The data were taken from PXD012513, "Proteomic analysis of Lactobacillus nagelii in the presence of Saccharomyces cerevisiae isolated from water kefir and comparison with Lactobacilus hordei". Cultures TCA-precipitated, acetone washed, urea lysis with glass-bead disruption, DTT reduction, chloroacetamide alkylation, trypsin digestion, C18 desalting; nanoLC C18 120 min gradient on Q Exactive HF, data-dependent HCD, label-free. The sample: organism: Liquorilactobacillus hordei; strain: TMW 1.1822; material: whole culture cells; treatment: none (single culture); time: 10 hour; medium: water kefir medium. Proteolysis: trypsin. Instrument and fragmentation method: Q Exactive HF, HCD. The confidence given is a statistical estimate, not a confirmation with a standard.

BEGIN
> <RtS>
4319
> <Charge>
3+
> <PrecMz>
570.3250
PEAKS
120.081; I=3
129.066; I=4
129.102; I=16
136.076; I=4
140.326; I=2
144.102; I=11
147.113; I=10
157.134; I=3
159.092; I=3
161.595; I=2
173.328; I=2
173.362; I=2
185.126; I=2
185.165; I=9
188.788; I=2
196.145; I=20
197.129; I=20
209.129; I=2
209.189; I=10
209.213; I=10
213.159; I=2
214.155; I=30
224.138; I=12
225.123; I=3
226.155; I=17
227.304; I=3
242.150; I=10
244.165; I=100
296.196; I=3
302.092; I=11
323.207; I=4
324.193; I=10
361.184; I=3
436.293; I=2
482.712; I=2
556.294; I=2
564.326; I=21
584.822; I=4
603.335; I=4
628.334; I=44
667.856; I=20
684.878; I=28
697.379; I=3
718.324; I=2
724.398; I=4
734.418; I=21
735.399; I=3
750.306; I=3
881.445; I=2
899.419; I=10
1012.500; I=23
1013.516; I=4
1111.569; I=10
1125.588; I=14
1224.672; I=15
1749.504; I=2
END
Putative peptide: QIVLSSDRLPNEIPK 0.99
Mods: none
Formula: C75H129N21O24
Observed mass: 1707.953 Da
Annotation:
244.165 → y(2)+
628.334 → y(11)++
214.155 → a(2)+
684.878 → y(12)++
564.326 → precursor-H2O+++
734.418 → y(13)++
667.856 → b(12)-H2O++
226.155 → y(2)-H2O+
129.102 → y(1)-H2O+
224.138 → b(2)-H2O+
324.193 → b(3)-NH3+
147.113 → y(1)+
242.150 → b(2)+
185.165 → internal IV-CO
724.398 → b(13)-H2O++
323.207 → b(3)-H2O+
603.335 → b(11)-H2O++
584.822 → y(10)++
225.123 → b(2)-NH3+
436.293 → b(4)-H2O+
213.159 → internal IV